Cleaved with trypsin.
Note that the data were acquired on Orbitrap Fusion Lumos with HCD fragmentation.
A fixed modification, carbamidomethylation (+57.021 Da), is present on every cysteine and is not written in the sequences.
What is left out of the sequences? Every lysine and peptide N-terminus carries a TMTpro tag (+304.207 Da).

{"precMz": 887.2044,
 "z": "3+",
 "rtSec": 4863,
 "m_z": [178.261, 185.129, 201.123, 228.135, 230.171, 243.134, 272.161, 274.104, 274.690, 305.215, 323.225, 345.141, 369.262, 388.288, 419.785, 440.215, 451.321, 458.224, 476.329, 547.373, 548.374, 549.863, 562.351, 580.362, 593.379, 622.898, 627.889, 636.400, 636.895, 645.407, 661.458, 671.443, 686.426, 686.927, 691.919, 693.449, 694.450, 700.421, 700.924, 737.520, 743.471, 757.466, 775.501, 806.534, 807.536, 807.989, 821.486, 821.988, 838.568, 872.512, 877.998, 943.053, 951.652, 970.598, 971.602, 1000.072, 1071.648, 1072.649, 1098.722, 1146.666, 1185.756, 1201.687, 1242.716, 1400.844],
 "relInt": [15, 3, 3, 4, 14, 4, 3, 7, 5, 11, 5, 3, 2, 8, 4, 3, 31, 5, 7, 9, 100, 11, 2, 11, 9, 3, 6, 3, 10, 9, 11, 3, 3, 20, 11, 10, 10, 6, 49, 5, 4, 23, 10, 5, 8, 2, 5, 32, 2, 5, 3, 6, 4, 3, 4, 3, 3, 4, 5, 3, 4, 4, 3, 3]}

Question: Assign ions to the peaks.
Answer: 228.135 [internal LN], 243.134 [internal IE], 274.690 [y2 2+], 305.215 [tag ion], 369.262 [b1 2+], 419.785 [b2 2+], 451.321 [y1], 458.224 [internal SQIE], 476.329 [b3 2+], 548.374 [y2], 549.863 [b4 2+], 593.379 [b5 2+], 627.889 [b6-H2O 2+], 636.895 [b6 2+], 661.458 [y3], 691.919 [b7-H2O 2+], 700.924 [b7 2+], 737.520 [b1], 757.466 [b8 2+], 775.501 [y4], 821.988 [b9 2+], 838.568 [b2], 877.998 [b10-NH3 2+], 943.053 [b11 2+], 951.652 [b3], 1000.072 [b12 2+], 1098.722 [b4], 1146.666 [y7], 1185.756 [b5], 1400.844 [b7]

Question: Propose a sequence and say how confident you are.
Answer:
1) KTLFSSQIEELNLPK (confidence 99%)

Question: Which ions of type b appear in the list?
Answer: b1, b2, b3, b4, b5, b6, b7, b8, b9, b11 and b12.

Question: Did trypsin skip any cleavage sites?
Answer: After K1; 1 in total.

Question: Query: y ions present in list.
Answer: y1, y2, y3, y4 and y7.

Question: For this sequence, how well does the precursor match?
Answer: The mass error is +5.1 ppm, as the calculated m/z is 887.1999.